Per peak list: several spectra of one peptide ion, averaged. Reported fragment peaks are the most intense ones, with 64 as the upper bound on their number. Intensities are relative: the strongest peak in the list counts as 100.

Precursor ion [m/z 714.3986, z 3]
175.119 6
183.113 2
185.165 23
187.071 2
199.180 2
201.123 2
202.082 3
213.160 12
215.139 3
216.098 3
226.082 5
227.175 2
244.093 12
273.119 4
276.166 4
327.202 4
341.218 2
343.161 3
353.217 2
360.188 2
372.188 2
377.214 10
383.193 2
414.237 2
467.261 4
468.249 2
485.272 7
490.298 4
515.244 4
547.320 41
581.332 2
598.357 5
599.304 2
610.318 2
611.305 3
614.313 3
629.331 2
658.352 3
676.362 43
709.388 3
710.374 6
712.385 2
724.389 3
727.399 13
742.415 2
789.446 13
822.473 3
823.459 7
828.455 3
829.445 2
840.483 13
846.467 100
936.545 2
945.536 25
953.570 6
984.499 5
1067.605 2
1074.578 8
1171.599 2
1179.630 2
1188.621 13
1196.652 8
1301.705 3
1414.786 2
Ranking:
  VINSALELLNEVGIEGLTTR - secure, 99%
PTMs: none; Formula: C93H161N25O32; Backbone bonds with an ion: 18 of 19
Interpreted peaks: 846.467 y8, 676.362 y6, 547.320 y5, 945.536 y9, 185.165 a2, 840.483 b8, 727.399 b7, 789.446 y7, 1188.621 y11, 244.093 int(NE), 213.160 b2, 377.214 y3, 1196.652 b11, 1074.578 y10, 485.272 b5, 823.459 b8-NH3, 710.374 b7-NH3, 175.119 y1, 953.570 b9, 226.082 int(NE-H2O), 598.357 b6, 490.298 y4, 276.166 y2, 273.119 int(NSA), 327.202 b3, 467.261 b5-H2O, 1301.705 y12, 343.161 int(NEV), 658.352 y6-H2O, 202.082 int(NS), 216.098 int(NE-CO), 215.139 int(LT), 822.473 b8-H2O, 709.388 b7-H2O, 828.455 y8-H2O, 936.545 b9-NH3, 1067.605 b10, 829.445 y8-NH3, 414.237 b4, 468.249 b5-NH3, 341.218 int(LLN), 1179.630 b11-NH3, 581.332 b6-NH3, 187.071 int(EG), 1171.599 y11-NH3, 360.188 y3-NH3, 199.180 int(LL-CO), 227.175 int(LL), 1414.786 y13

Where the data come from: The sample originates from Escherichia coli. Fragmented by HCD.